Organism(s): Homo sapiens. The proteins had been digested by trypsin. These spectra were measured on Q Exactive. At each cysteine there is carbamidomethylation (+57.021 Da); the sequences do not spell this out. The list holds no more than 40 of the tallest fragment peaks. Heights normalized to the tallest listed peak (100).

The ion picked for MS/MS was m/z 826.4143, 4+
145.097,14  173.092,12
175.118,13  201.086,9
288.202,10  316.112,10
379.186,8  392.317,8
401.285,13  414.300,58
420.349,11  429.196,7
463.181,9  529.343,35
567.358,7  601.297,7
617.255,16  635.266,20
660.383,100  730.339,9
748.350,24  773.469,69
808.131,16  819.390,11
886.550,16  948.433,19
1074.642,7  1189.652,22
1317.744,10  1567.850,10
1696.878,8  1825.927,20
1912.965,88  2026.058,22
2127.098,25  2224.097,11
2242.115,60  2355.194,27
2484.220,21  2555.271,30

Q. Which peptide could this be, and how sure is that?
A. TAFDEAIAELDTLSEESYKDSTLIMQLLR (0.99)

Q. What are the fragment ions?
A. 145.10 a2; 173.09 b2; 175.12 y1; 201.09 EA internal; 288.20 y2; 316.11 DEA internal; 401.29 y3; 429.20 DEAI internal; 463.18 AFDE internal; 529.34 y4; 617.26 b6-H2O; 635.27 b6; 660.38 y5; 730.34 b7-H2O; 748.35 b7; 773.47 y6; 819.39 b8; 886.55 y7; 948.43 b9; 1074.64 y9; 1189.65 y10; 1317.74 y11; 1567.85 y13; 1696.88 y14; 1825.93 y15; 1912.97 y16; 2026.06 y17; 2127.10 y18; 2224.10 y19-H2O; 2242.12 y19; 2355.19 y20; 2484.22 y21; 2555.27 y22